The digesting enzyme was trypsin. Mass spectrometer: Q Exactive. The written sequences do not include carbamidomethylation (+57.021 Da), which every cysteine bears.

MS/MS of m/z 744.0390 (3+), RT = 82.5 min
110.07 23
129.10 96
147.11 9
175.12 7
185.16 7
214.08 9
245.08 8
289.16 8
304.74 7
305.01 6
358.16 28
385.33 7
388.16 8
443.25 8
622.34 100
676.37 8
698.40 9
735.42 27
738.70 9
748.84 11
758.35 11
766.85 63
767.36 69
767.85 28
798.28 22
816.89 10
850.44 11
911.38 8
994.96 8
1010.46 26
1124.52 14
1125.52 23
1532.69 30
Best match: unidentified
Precursor neutral mass: 2229.095 Da